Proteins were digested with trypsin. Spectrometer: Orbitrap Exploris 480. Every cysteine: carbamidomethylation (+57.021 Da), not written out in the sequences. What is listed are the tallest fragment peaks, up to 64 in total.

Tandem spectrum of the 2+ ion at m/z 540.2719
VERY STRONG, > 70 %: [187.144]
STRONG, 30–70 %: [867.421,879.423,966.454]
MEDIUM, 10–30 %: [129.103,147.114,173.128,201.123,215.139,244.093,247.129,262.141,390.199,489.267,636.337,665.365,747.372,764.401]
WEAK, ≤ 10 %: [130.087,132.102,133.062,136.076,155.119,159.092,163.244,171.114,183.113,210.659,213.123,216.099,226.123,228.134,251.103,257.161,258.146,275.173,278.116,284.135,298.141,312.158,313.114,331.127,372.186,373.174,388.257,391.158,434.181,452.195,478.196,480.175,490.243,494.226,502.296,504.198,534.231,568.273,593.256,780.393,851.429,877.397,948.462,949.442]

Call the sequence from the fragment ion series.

Precursor at m/z 540.2719 and 2+, hence neutral mass 1078.529 Da.

y series (read from the C-terminus; start 19.018, water plus a proton):
y1 147.114: +128.096 = K
y2 262.141: +115.027 = D
y3 390.199: +128.058 = Q
y4 489.267: +99.068 = V
y5 636.337: +147.070 = F
y6 764.401: +128.064 = Q
y7 879.423: +115.022 = D
y8 966.454: +87.031 = S
From the end of the y ladder to the whole peptide (MH+): 113.08 = L/I

The peptide in the match is ISDQFVQDK, at 1078.529 Da by calculation. These steps cannot tell L from I.

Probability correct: 99%
Matched peaks:
y1 147.114
y2 262.141
y3 390.199
y4 489.267
y5 636.337
y6 764.401
y7 879.423
y8 966.454
b2 201.123
y1-H2O 129.103
y1-NH3 130.087
y3-H2O 372.186
y3-NH3 373.174
y6-NH3 747.372
b2-H2O 183.113
b3-H2O 298.141
a2 173.128
int. SDQ-H2O 313.114
int. SDQ 331.127
int. SDQF 478.196